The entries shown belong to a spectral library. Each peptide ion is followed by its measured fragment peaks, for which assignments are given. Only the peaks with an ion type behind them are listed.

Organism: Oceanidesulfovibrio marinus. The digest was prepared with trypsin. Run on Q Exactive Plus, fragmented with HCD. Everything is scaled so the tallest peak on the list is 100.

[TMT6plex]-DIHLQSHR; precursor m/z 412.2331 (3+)
101.071:8 (imm(Q)),
110.072:98 (imm(H)),
112.087:15 (imm(R-17)),
158.092:18 (y1-17),
175.119:100 (y1),
230.170:37 (cleaved tag),
298.173:26 (b3^2),
345.198:27 (b1),
389.209:10 (y6^2),
399.209:20 (y3),
406.230:8 (prec-18^3),
406.559:16 (prec-17^3),
430.286:8 (a2),
458.281:35 (b2),
527.267:22 (y4),
595.339:20 (b3),
640.353:15 (y5)
P(correct): 99%

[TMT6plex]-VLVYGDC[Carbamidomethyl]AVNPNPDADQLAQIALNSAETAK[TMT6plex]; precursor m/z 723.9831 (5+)
101.071:10 (imm(Q)),
102.055:6 (imm(E)),
133.043:12 (imm(C(cam))),
136.076:27 (imm(Y)),
145.097:6 (internal TA-28),
157.134:6 (internal LA-28),
159.076:4 (internal SA),
173.092:5 (internal TA),
185.128:13 (internal LA),
187.071:5 (internal DA),
200.103:22 (internal AQ),
201.087:5 (internal AE),
202.082:9 (internal NS),
212.103:30 (internal NP),
213.087:9 (internal PD),
214.118:6 (internal VN),
214.155:7 (internal QL-28),
224.160:6 (y2^2),
228.134:5 (internal LN),
230.170:11 (cleaved tag),
242.150:6 (internal QL),
244.093:4 (internal DQ),
263.139:35 (internal VY),
274.684:10 (y3^2),
284.123:7 (internal PDA),
299.170:6 (internal ALN),
313.186:19 (internal QLA),
326.146:5 (internal NPN),
336.118:11 (internal YGD),
376.275:100 (y1),
384.224:9 (internal AQIA),
399.150:17 (internal PDAD),
409.234:5 (y6-18^2),
424.183:5 (internal PNPD),
442.322:12 (b2),
447.312:75 (y2),
495.219:6 (internal PNPDA),
527.208:9 (internal PDADQ),
541.390:63 (b3),
548.360:70 (y3),
558.316:6 (y9-18^2),
610.246:10 (internal PNPDAD),
640.293:5 (internal PDADQL),
659.392:14 (y4-18),
677.402:45 (y4),
678.885:6 (y11-18^2),
704.454:27 (b4),
730.431:6 (y5-18),
748.439:20 (y5),
761.475:9 (b5),
817.459:9 (y6-18),
835.472:16 (y6),
876.502:20 (b6),
931.501:7 (y7-18),
932.493:5 (y7-17),
949.515:17 (y7),
1036.541:12 (b7),
1062.597:7 (y8),
1107.570:32 (b8),
1133.639:7 (y9),
1206.637:21 (b9),
1320.680:20 (b10)
P(correct): 99%

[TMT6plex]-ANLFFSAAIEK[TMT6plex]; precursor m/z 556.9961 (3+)
102.055:1 (imm(E)),
120.081:100 (imm(F)),
157.133:9 (internal AI-28),
159.076:4 (internal SA),
185.128:3 (internal AI),
207.112:1 (internal FS-28),
212.103:3 (internal SAA-18),
215.139:2 (internal IE-28),
217.097:16 (internal FS-18),
230.113:4 (internal SAA),
230.170:12 (cleaved tag),
235.107:4 (internal FS),
243.134:2 (internal IE),
244.157:1 (y2-18^2),
288.133:4 (internal FSA-18),
301.206:2 (b1),
306.144:1 (internal FSA),
309.704:3 (y3^2),
359.249:1 (y1-17),
376.275:41 (y1),
415.250:7 (b2),
487.307:6 (y2-18),
500.338:4 (a3),
505.317:62 (y2),
528.333:34 (b3),
618.401:27 (y3),
647.406:2 (a4),
671.428:1 (y4-18),
675.402:41 (b4),
689.439:14 (y4),
760.475:3 (y5),
822.472:10 (b5),
847.509:5 (y6),
891.492:11 (b6-18),
909.502:5 (b6),
962.529:2 (b7-18),
980.536:4 (b7),
994.581:1 (y7),
1051.576:8 (b8)
P(correct): 99%

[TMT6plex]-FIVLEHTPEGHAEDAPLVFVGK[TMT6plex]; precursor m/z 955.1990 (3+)
110.072:21 (imm(H)),
230.170:69 (cleaved tag),
376.276:36 (y1),
377.238:22 (b1),
433.297:71 (y2),
484.792:12 (b6^2),
490.322:19 (b2),
532.365:41 (y3),
535.316:21 (b7^2),
589.392:24 (b3),
679.433:72 (y4),
702.476:15 (b4),
745.401:37 (b11^2),
756.424:11 (y12^2),
778.501:28 (y5),
780.923:31 (b12^2),
831.519:38 (b5),
845.443:22 (b13^2),
893.950:13 (b14-18^2),
894.458:16 (b14-18^2 iso1),
897.983:43 (y15^2),
902.957:78 (b14^2),
938.476:67 (b15^2),
949.189:41 (prec-18^3),
968.578:23 (b6),
988.639:100 (y7),
1043.541:16 (b17^2),
1059.676:39 (y8),
1069.627:33 (b7),
1093.078:16 (b18^2),
1174.709:15 (y9),
1303.747:21 (y10),
1374.785:16 (y11)
P(correct): 99%

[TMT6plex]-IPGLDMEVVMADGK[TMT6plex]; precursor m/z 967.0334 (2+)
155.081:2 (internal PG),
230.170:73 (cleaved tag),
315.259:49 (a1),
343.254:100 (b1),
376.275:18 (y1),
383.191:7 (internal PGLD),
433.297:57 (y2),
497.327:2 (b3),
514.231:2 (internal PGLDM),
548.323:8 (y3),
610.420:2 (b4),
619.369:8 (y4),
643.275:4 (internal PGLDME),
725.441:11 (b5),
750.401:12 (y5),
795.907:17 (y13^2),
849.470:11 (y6),
948.541:6 (y7),
958.028:4 (prec-18^2),
985.522:2 (b7),
1077.576:3 (y8),
1084.595:3 (b8),
1183.661:2 (b9),
1184.668:3 (b9 iso1),
1208.622:8 (y9),
1323.651:3 (y10),
1500.764:6 (b12),
1590.805:32 (y13)
P(correct): 99%